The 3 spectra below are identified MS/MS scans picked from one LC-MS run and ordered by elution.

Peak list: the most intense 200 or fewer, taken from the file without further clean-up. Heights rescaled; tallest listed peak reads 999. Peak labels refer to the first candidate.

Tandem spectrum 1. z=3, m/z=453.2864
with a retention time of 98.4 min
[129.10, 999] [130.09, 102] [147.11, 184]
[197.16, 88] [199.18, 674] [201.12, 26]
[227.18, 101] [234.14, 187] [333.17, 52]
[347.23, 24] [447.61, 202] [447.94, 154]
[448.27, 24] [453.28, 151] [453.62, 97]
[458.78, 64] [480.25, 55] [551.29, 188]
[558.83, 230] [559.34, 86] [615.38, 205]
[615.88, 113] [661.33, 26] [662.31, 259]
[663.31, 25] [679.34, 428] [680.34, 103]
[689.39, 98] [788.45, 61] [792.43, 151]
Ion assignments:
| m/z | ion |
|---|---|
| 129.10 | y1-H2O |
| 130.09 | y1-NH3 |
| 147.11 | y1 |
| 234.14 | y2 |
| 347.23 | y3 |
| 447.61 | precursor-NH3+++ |
| 447.94 | precursor-NH3+++ isotope |
| 453.28 | precursor+++ |
| 453.62 | precursor+++ isotope |
| 458.78 | y8++ |
| 558.83 | y10++ |
| 559.34 | y10++ isotope |
| 615.38 | y11++ |
| 615.88 | y11++ isotope |
| 689.39 | y6 |
| 788.45 | y7 |
Candidates:
* KLSLKVNEVLSK, almost certain, 99%
Probable co-eluting peptide: LLQAFGEK/2 at m/z 453.26, with b2 227.18, y3 333.17, y5 551.29, y6 679.34, y7 792.43

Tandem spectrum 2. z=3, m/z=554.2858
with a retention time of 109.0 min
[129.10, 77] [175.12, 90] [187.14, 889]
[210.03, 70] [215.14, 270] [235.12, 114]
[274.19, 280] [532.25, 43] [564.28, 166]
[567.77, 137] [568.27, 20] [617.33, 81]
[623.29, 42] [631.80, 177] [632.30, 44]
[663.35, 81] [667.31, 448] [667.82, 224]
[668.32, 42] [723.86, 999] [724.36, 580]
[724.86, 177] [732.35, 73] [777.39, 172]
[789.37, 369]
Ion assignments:
| m/z | ion |
|---|---|
| 175.12 | y1 |
| 187.14 | a2 |
| 215.14 | b2 |
| 532.25 | y9++ |
| 567.77 | y10++ |
| 623.29 | y11-NH3++ |
| 631.80 | y11++ |
| 632.30 | y11++ isotope |
| 667.31 | y12++ |
| 667.82 | y12++ isotope |
| 668.32 | y12++ 2nd isotope |
| 723.86 | y13++ |
| 724.36 | y13++ isotope |
| 724.86 | y13++ 2nd isotope |
| 789.37 | y6-H2O |
Candidates:
* TILAQAQGASEEMRR, highly likely, 90%

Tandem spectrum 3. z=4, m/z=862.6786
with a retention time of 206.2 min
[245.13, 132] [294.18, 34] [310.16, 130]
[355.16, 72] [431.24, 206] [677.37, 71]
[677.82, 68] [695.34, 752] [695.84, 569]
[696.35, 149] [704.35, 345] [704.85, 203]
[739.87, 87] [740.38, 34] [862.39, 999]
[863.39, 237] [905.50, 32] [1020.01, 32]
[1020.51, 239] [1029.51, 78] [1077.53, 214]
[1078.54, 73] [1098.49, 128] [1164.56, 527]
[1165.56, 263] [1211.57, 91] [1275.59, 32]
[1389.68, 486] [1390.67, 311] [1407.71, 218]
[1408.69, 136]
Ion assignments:
| m/z | ion |
|---|---|
| 294.18 | y2 |
| 431.24 | y3 |
| 677.37 | y5 |
| 695.34 | y12++ |
| 695.84 | y12++ isotope |
| 696.35 | y12++ 2nd isotope |
| 1020.51 | y8 |
| 1077.53 | y9 |
| 1078.54 | y9 isotope |
| 1164.56 | y10 |
| 1165.56 | y10 isotope |
| 1275.59 | y11-NH3 |
| 1389.68 | y12 |
| 1390.67 | y12 isotope |
Candidates:
* QSGTVKWFNDEKGYGFITPQSGDDLFVHFK, highly likely, 90%

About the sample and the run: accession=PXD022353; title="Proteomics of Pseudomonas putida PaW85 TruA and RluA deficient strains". Species: Pseudomonas putida KT2440. Proteins were proteolysed with trypsin. Instrument = LTQ Orbitrap XL.